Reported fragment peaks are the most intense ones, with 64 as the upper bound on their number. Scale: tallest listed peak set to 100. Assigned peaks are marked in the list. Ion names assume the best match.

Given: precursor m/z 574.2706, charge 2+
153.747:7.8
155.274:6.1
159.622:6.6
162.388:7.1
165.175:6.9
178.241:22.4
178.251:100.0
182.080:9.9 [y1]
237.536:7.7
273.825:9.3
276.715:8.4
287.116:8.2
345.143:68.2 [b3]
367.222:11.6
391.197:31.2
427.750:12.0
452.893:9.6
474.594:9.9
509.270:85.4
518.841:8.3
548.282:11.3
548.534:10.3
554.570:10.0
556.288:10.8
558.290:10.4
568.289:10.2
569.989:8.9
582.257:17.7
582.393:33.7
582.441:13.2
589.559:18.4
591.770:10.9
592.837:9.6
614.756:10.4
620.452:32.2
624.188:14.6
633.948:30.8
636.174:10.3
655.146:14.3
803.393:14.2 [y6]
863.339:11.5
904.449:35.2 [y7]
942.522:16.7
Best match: NETM[+15.9949]LTLFY (probable)
Modified residues: oxidation on M4; Formula: C52H78N10O17S; Precursor mass error: -0.1 ppm; Cleavages seen: 3 of 8; Protein match: Cation channel sperm-associated auxiliary subunit gamma (CATSPERG, Q6ZRH7); Organism: Homo sapiens; Measured neutral mass: 1146.527 Da

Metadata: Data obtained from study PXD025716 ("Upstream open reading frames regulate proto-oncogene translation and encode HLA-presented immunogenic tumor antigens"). The sample analysed here came from Homo sapiens. Experimental condition: material: CD34-enriched hematopoietic progenitor cells from mobilized blood; clinical group: benign (no hematological malignancy); extract: HLA class I peptides (W6/32 immunoaffinity); method: nano-LC-MS/MS, Orbitrap Fusion Lumos, CID, positive. The analysis was done without digesting the sample with a protease. The experiment used CID for fragmentation.